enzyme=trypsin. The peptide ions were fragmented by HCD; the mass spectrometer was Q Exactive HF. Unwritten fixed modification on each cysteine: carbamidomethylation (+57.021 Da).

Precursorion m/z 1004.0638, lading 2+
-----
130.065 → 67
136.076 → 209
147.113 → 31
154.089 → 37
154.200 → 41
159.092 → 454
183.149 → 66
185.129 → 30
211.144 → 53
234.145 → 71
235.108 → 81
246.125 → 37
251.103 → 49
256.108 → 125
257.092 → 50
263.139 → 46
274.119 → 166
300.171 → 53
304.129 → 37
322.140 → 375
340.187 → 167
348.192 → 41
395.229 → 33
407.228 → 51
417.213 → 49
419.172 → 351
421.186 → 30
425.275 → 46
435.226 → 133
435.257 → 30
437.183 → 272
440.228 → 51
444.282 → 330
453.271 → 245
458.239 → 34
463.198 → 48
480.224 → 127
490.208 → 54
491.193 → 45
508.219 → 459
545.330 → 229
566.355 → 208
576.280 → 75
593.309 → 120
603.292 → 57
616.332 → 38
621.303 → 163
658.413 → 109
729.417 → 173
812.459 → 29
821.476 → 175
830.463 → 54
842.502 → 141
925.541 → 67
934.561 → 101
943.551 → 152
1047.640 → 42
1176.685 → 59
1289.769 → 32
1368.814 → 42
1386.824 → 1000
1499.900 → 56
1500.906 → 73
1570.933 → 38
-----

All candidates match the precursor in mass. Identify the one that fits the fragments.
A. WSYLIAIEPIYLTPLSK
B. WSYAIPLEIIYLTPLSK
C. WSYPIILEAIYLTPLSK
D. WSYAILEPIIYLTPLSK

B.

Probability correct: 99%
Peak annotations:
* 147.113 = y1 +K
* 234.145 = y2 +S
* 444.282 = y4 +PL
* 545.330 = y5 +T
* 658.413 = y6 +L
* 821.476 = y7 +Y
* 934.561 = y8 +I
* 1047.640 = y9 +I
* 1176.685 = y10 +E
* 1289.769 = y11 +L
* 1386.824 = y12 +P
* 1499.900 = y13 +I
* 1570.933 = y14 +A
* 274.119 = b2 +WS
* 437.183 = b3 +Y
* 508.219 = b4 +A
* 621.303 = b5 +I
* 1368.814 = y12-H2O
* 256.108 = b2-H2O
* 419.172 = b3-H2O
* 490.208 = b4-H2O
* 603.292 = b5-H2O
* 246.125 = a2
* 480.224 = a4
* 593.309 = a5
* 183.149 = IP-CO internal
* 185.129 = AI internal
* 211.144 = IP internal
* 235.108 = YA internal
* 251.103 = SY internal
* 304.129 = SYA-H2O internal
* 322.140 = SYA internal
* 340.187 = PLE internal
* 348.192 = YAI internal
* 425.275 = LTPL internal
* 435.226 = SYAI internal
* 453.271 = IPLE internal
* 566.355 = PLEII internal
* 729.417 = PLEIIY internal
* 136.076 = Imm-Y
* 159.092 = Imm-W
* 1500.906 = y13 13C